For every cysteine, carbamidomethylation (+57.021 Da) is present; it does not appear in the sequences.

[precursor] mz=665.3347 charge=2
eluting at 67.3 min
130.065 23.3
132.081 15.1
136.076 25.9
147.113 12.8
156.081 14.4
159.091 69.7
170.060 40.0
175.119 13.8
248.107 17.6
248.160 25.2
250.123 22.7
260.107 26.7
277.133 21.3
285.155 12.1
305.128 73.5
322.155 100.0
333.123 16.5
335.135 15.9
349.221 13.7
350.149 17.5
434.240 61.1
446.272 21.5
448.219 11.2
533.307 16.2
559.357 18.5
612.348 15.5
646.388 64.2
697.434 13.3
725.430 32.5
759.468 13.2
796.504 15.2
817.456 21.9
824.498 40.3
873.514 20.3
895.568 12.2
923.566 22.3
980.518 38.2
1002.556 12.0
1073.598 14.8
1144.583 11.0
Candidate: WYYGNLVWTK
Certainty: near certain
Other contenders: nothing close
Modifications: none; Theoretical neutral mass: 1328.6554 Da; Mass error: -0.4 ppm; Bond coverage: 7 of 9; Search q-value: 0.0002; From protein: Rhamnosyl O-methyltransferase (Rv2959c, P9WIM5); Measured neutral mass: 1328.655 Da
Annotated peaks: imm(Y) at 136.076, y1 at 147.113, imm(W) at 159.091, y2 at 248.160, internal-GNL at 285.155, a2 at 322.155, internal-YGN at 335.135, b2 at 350.149, y3 at 434.240, internal-YGNL at 448.219, y4 at 533.307, y5 at 646.388, y7 at 817.456, y8 at 980.518
Probably co-isolated: LLRDNIVVAENLSIASLR (3+, m/z 666.06): y1 at 175.119, y4 at 446.272, y5 at 559.357, b5 at 612.348, b6 at 725.430, y7 at 759.468, b7 at 824.498, y8 at 873.514, b8 at 923.566, y9 at 1002.556, y10 at 1073.598

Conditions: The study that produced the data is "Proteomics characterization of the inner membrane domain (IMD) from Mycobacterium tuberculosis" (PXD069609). The sample was obtained from Mycobacterium tuberculosis TBR27. Sample conditions: material: inner membrane domain fraction; medium: Middlebrook 7H9 with OADC. Proteins were subjected to digestion with trypsin. The mass spectrometer used for acquisition was Q Exactive.